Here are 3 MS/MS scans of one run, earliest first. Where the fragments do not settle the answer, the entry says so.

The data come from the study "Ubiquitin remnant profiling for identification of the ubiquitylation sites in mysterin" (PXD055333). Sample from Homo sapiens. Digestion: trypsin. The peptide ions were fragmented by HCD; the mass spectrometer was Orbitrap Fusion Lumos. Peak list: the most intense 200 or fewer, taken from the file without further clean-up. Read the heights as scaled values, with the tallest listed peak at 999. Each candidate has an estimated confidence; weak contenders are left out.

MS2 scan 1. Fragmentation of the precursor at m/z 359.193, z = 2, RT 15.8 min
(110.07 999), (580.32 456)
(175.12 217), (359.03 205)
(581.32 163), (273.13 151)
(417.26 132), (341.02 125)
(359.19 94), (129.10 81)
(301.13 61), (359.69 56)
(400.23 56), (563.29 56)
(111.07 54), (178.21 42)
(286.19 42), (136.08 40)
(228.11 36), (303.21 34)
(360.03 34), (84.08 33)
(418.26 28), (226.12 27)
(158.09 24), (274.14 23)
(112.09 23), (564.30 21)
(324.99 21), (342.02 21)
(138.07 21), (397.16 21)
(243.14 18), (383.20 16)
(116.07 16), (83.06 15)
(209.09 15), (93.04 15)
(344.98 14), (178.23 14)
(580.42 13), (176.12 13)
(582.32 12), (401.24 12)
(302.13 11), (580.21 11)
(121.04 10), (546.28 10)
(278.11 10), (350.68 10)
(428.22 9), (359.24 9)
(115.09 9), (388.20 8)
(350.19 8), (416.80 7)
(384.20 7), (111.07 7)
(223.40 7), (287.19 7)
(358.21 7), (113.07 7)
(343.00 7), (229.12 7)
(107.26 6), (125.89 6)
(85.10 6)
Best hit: HGPPGPR
Confidence: favoured, 70%
Fragment annotation: 175.12 (y1) | 580.32 (y6) | 158.09 (y1-17) | 563.29 (y6-17) | 350.19 (p-18(2+)) | 350.68 (p-17(2+)) | 359.19 (p(2+)) | 110.07 (immonium H) | 112.09 (immonium R-17) | 111.07 (immonium H+i) | 176.12 (y1+i) | 359.69 (p(2+)+i) | 564.30 (y6-17+i) | 581.32 (y6+i) | 582.32 (y6+2i)

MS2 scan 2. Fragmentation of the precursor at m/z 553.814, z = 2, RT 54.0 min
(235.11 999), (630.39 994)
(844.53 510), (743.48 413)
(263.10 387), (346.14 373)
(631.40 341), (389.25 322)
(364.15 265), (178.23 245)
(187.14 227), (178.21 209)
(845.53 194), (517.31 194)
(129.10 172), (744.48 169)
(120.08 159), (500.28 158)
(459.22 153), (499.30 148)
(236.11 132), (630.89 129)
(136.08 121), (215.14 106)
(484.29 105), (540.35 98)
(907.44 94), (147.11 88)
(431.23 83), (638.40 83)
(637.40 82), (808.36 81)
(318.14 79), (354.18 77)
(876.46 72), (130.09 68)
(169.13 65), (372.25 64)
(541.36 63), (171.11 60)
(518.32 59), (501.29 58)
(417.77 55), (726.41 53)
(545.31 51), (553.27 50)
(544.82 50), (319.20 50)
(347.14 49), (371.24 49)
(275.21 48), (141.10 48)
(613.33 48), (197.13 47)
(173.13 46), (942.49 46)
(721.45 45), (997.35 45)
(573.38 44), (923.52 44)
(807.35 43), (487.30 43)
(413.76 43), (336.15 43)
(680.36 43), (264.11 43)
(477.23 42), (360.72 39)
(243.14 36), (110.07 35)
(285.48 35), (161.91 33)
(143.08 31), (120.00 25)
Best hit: DFTILQK(gg)K
Confidence: secure, 99%
Fragment annotation: 147.11 (y1) | 389.25 (y2) | 517.31 (y3) | 630.39 (y4) | 743.48 (y5) | 372.25 (y5(2+)) | 844.53 (y6) | 263.10 (b2) | 364.15 (b3) | 477.23 (b4) | 129.10 (y1-18) | 130.09 (y1-17) | 499.30 (y3-18) | 500.28 (y3-17) | 413.76 (y6-18(2+)) | 487.30 (y7-18(2+)) | 346.14 (b3-18) | 459.22 (b4-18) | 235.11 (a2) | 187.14 (TI-28 internal) | 197.13 (TI-18 internal) | 215.14 (TI internal) | 484.29 (LQK(gg) internal) | 120.08 (immonium F) | 236.11 (a2+i) | 264.11 (b2+i) | 347.14 (b3-18+i) | 501.29 (y3-17+i) | 518.32 (y3+i) | 631.40 (y4+i) | 744.48 (y5+i) | 845.53 (y6+i)

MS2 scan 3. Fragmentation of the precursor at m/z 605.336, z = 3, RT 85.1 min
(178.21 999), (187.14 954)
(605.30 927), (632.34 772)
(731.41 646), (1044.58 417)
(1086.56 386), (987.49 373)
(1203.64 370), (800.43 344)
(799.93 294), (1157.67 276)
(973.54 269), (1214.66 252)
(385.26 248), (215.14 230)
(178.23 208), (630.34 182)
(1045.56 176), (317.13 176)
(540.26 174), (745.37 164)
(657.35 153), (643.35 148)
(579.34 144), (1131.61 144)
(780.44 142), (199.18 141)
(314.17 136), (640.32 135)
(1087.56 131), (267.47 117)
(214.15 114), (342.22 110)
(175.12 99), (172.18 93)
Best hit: QLMGQVLAK(gg)VTENLR
Confidence: probable, 90%
Fragment annotation: 175.12 (y1) | 632.34 (y5) | 731.41 (y6) | 973.54 (y7) | 1044.58 (y8) | 1157.67 (y9) | 579.34 (y9(2+)) | 657.35 (b6) | 540.26 (b5-18) | 640.32 (b6-17) | 214.15 (a2) | 317.13 (MGQ internal)